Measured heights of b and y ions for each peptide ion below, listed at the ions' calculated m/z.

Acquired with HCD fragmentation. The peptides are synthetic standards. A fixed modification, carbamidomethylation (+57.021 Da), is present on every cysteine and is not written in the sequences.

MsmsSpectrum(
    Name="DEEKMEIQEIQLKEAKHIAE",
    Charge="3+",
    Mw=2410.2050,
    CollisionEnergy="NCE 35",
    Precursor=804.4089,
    ions=[(148.060, 24, "y1"), (219.098, 34, "y2"), (245.077, 100, "b2"), (332.182, 7, "y3"), (374.119, 27, "b3"), (381.652, 3, "b6++"), (438.194, 4, "b7++"), (463.259, 7, "y8++"), (469.241, 38, "y4"), (502.214, 18, "b4"), (519.801, 2, "y9++"), (566.745, 10, "b9++"), (583.830, 3, "y10++"), (597.336, 11, "y5"), (633.255, 20, "b5"), (640.372, 5, "y11++"), (668.373, 11, "y6"), (704.893, 2, "y12++"), (762.297, 28, "b6"), (768.923, 5, "y13++"), (797.415, 12, "y7"), (825.465, 4, "y14++"), (872.427, 5, "b14++"), (875.382, 18, "b7"), (889.986, 6, "y15++"), (907.946, 1, "b15++"), (925.510, 14, "y8"), (955.506, 8, "y16++"), (971.993, 2, "b16++"), (1003.440, 7, "b8"), (1038.594, 9, "y9"), (1084.075, 1, "y18++"), (1132.483, 12, "b9"), (1166.653, 5, "y10"), (1245.567, 2, "b10"), (1279.737, 1, "y11")]
)

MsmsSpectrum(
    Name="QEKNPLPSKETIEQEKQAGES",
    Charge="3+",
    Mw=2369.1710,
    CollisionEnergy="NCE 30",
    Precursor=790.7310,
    ions=[(106.050, 18, "y1"), (235.092, 12, "y2"), (258.108, 41, "b2"), (292.114, 12, "y3"), (363.151, 18, "y4"), (491.210, 29, "y5"), (619.305, 53, "y6"), (626.830, 100, "b11++"), (683.372, 41, "b12++"), (747.894, 41, "b13++"), (811.923, 18, "b14++"), (876.444, 88, "b15++"), (940.492, 35, "b16++"), (1004.521, 24, "b17++"), (1005.448, 76, "y9"), (1040.039, 18, "b18++"), (1068.550, 12, "b19++"), (1118.532, 35, "y10"), (1133.072, 12, "b20++"), (1365.737, 6, "b12")]
)

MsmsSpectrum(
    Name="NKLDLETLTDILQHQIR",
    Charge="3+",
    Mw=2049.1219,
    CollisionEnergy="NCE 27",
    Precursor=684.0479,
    ions=[(175.119, 5, "y1"), (243.145, 26, "b2"), (277.164, 5, "y4++"), (288.203, 5, "y2"), (356.229, 21, "b3"), (397.735, 5, "y6++"), (416.262, 11, "y3"), (454.277, 13, "y7++"), (471.256, 8, "b4"), (553.320, 24, "y4"), (562.315, 11, "y9++"), (572.298, 8, "b10++"), (584.340, 5, "b5"), (618.857, 5, "y10++"), (669.380, 13, "y11++"), (681.379, 29, "y5"), (685.382, 3, "b12++"), (713.383, 5, "b6"), (733.902, 16, "y12++"), (790.444, 24, "y13++"), (794.463, 18, "y6"), (814.430, 5, "b7"), (847.957, 68, "y14++"), (904.499, 100, "y15++"), (907.547, 5, "y7"), (927.515, 5, "b8"), (1022.574, 11, "y8"), (1123.622, 11, "y9"), (1143.589, 11, "b10"), (1236.706, 3, "y10"), (1256.673, 5, "b11")]
)

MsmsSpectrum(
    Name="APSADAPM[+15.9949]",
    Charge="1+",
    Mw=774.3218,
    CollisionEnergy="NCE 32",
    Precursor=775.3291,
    ions=[(166.053, 5, "y1"), (169.097, 4, "b2"), (256.129, 8, "b3"), (263.106, 100, "y2"), (327.166, 3, "b4"), (334.143, 14, "y3"), (442.193, 23, "b5"), (513.230, 29, "b6"), (610.283, 1, "b7"), (704.292, 3, "y7")]
)

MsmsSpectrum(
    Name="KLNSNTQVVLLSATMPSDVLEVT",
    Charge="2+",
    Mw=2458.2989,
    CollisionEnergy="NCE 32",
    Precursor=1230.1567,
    ions=[(120.066, 10, "y1"), (219.134, 19, "y2"), (348.177, 5, "y3"), (356.229, 5, "b3"), (461.261, 7, "y4"), (557.304, 8, "b5"), (605.861, 34, "b11++"), (649.377, 17, "b12++"), (658.352, 14, "b6"), (735.420, 20, "b14++"), (786.410, 24, "b7"), (800.940, 5, "b15++"), (849.466, 5, "b16++"), (859.441, 85, "y8"), (885.479, 71, "b8"), (950.496, 7, "b18++"), (984.547, 100, "b9"), (990.481, 10, "y9"), (1097.631, 76, "b10"), (1210.715, 69, "b11"), (1297.747, 15, "b12"), (1368.785, 12, "b13"), (1469.832, 12, "b14"), (1600.873, 10, "b15")]
)

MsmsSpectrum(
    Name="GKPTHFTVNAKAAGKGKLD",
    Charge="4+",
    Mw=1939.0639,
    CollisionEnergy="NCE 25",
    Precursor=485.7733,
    ions=[(134.045, 2, "y1"), (186.124, 16, "b2"), (261.145, 2, "b5++"), (334.679, 2, "b6++"), (380.222, 2, "y8++"), (473.937, 2, "y14+++"), (503.616, 1, "b15+++"), (519.623, 8, "y15+++"), (521.283, 2, "b5"), (527.277, 1, "b10++"), (536.809, 4, "y11++"), (553.306, 2, "y16+++"), (565.321, 4, "b17+++"), (585.656, 100, "y17+++"), (617.362, 1, "y6"), (636.867, 7, "y13++"), (688.399, 1, "y7"), (710.401, 6, "y14++"), (759.436, 2, "y8"), (778.931, 1, "y15++")]
)

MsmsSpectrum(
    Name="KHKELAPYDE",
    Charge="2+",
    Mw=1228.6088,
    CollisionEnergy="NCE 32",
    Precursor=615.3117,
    ions=[(148.060, 27, "y1"), (263.087, 63, "y2"), (266.161, 33, "b2"), (354.214, 8, "b6++"), (394.256, 7, "b3"), (402.740, 33, "b7++"), (426.151, 14, "y3"), (484.272, 35, "b8++"), (523.203, 100, "y4"), (541.785, 55, "b9++"), (551.264, 18, "y9++"), (594.241, 19, "y5"), (636.383, 18, "b5"), (707.420, 79, "b6"), (804.473, 4, "b7"), (964.462, 12, "y8"), (967.536, 18, "b8"), (1082.563, 7, "b9"), (1101.521, 11, "y9")]
)